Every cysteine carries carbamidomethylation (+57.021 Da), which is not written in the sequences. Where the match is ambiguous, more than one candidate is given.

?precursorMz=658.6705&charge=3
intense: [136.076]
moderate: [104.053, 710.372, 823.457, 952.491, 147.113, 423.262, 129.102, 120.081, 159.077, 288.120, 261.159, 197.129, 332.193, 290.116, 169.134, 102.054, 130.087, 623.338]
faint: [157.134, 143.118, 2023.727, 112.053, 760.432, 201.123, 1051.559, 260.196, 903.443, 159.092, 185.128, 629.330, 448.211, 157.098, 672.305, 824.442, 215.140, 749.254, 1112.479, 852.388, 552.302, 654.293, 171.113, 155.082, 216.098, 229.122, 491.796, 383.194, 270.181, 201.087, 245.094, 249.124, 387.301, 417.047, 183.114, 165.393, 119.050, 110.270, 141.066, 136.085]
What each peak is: 147.113 y1; 260.196 y2; 423.262 y3; 552.302 y4; 623.338 y5; 710.372 y6; 823.457 y7; 952.491 y8; 1051.559 y9; 159.077 b2; 290.116 b3; 852.388 b8; 129.102 y1-18; 130.087 y1-17; 141.066 b2-18; 672.305 b7-17; 143.118 int. AV-28; 157.134 int. LA-28; 171.113 int. AV; 183.114 int. LS-18; 185.128 int. LA; 201.087 int. AE; 201.123 int. LS; 216.098 int. TN; 288.120 int. SAE; 102.054 imm. E; 104.053 imm. M; 136.076 imm. Y
Peptide candidates:
  TGMLATNYAVELSAEYLK (confidence 0.99)
Mods: none; Chemical formula: C88H140N20O29S; Calculated monoisotopic mass: 1972.9816 Da; Precursor mass error: +4.1 ppm; Explained intensity: 69%; Backbone bonds with an ion: 12 of 17; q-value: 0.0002; Protein match: pyridoxal kinase (thiD, S6A379); Measured neutral mass: 1972.990 Da; Order not fixed by the main ion series: T1-G2, L4-Y8

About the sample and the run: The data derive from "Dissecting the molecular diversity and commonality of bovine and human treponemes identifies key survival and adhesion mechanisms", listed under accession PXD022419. Conditions of this sample: organism: Treponema pedis; material: cell pellet. The digestion used trypsin. The measurements were made on Q Exactive.